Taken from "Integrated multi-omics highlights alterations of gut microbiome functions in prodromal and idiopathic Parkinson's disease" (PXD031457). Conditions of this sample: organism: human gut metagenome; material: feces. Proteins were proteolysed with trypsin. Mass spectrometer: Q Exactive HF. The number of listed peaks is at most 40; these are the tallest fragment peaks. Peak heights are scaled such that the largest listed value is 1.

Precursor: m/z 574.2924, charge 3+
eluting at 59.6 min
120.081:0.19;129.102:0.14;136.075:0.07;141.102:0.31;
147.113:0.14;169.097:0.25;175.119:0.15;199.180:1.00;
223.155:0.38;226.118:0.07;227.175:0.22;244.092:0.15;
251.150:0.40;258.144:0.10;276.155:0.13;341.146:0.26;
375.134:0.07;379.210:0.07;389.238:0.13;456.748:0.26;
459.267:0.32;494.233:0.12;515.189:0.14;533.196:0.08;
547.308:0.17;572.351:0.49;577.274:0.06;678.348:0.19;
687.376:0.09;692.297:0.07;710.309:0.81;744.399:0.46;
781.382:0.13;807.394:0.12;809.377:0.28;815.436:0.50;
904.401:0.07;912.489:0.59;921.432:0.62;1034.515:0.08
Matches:
1. HIGADTDVPAGDIGVGGR[+14.0157] - low
2. HLGADTDVPAGDIGVGGR[+14.0157] - very low
Ion assignments for the leading candidate:
120.081:0.19 = ?;129.102:0.14 = ?;136.075:0.07 = ?;141.102:0.31 = int(PA-CO);
147.113:0.14 = ?;169.097:0.25 = int(PA);175.119:0.15 = ?;199.180:1.00 = ?;
223.155:0.38 = a2;226.118:0.07 = int(PAG);227.175:0.22 = ?;244.092:0.15 = int(GAD);
251.150:0.40 = b2;258.144:0.10 = ?;276.155:0.13 = ?;341.146:0.26 = int(PAGD);
375.134:0.07 = ?;379.210:0.07 = b4;389.238:0.13 = ?;456.748:0.26 = y10++;
459.267:0.32 = y5;494.233:0.12 = b5;515.189:0.14 = ?;533.196:0.08 = ?;
547.308:0.17 = ?;572.351:0.49 = y6;577.274:0.06 = b6-H2O;678.348:0.19 = ?;
687.376:0.09 = y7;692.297:0.07 = b7-H2O;710.309:0.81 = b7;744.399:0.46 = y8;
781.382:0.13 = a8;807.394:0.12 = ?;809.377:0.28 = b8;815.436:0.50 = y9;
904.401:0.07 = ?;912.489:0.59 = y10;921.432:0.62 = ?;1034.515:0.08 = ?